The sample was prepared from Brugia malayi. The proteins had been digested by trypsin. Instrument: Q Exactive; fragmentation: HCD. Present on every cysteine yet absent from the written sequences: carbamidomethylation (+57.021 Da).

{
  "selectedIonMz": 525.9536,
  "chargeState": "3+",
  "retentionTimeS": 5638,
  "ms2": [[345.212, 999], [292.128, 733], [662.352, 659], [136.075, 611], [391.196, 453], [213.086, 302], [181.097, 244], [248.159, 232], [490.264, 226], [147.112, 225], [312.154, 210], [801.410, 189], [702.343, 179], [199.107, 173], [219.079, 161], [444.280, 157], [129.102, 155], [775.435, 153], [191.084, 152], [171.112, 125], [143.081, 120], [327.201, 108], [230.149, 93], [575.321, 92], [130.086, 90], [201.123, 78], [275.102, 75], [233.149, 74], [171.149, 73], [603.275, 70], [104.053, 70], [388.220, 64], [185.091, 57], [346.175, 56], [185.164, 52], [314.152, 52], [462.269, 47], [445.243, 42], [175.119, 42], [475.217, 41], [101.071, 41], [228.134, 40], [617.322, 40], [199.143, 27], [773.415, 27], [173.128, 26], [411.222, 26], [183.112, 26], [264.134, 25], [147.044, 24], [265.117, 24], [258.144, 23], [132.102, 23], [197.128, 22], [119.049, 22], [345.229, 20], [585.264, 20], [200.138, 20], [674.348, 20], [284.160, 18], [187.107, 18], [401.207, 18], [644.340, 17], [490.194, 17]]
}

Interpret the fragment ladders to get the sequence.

Precursor m/z 525.9536, charge 3+, neutral mass 1574.839 Da.

The y series goes from the C-terminus, and its starting value is water plus a proton (19.018):
y1 147.112: +128.094 = K
y2 248.159: +101.047 = T
y3 345.212: +97.053 = P
y4 444.280: +99.068 = V
y5 575.321: +131.041 = M
y6 662.352: +87.031 = S
y7 775.435: +113.083 = L/I
Mass difference, last y ion to MH+: 800.41 = a gap that this step does not resolve

b series | from N-terminus | start H+ (1.007):
b2 292.128: +291.121 = perhaps Q + Y (order unknown)
b3 391.196: +99.068 = V
b4 490.264: +99.068 = V
b6 702.343: +212.079 = perhaps D + P (order unknown)
b7 801.410: +99.067 = V

Together the steps give (291.121 Da)VV(212.079 Da)VLSMVPTK, with each open stretch written as its mass. Any L could be I.

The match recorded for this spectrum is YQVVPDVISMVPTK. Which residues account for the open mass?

Gap 291.121 -> YQ (291.122)
Gap 212.079 -> PD (212.080)
Total: 1574.838 Da calculated, 1574.839 Da from the precursor.

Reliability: 99%
Fragment assignments:
101.071 imm Q
104.053 imm M
129.102 y1-H2O
130.086 y1-NH3
136.075 imm Y
147.112 y1
171.112 internal-PT-CO
171.149 internal-VV-CO
173.128 internal-IS-CO
181.097 internal-PT-H2O
183.112 internal-IS-H2O
185.091 internal-PD-CO
191.084 internal-SM-CO
197.128 internal-VP
199.107 internal-PT
199.143 internal-VV
200.138 internal-QV-CO
201.123 internal-IS
213.086 internal-PD
219.079 internal-SM
228.134 internal-QV
230.149 y2-H2O
248.159 y2
264.134 a2
275.102 b2-NH3
292.128 b2
312.154 internal-VPD
327.201 y3-H2O
345.212 y3
388.220 y7++
391.196 b3
411.222 internal-VVPD
444.280 y4
462.269 a4
490.264 b4
575.321 y5
644.340 y6-H2O
662.352 y6
674.348 a6
702.343 b6
773.415 a7
775.435 y7
801.410 b7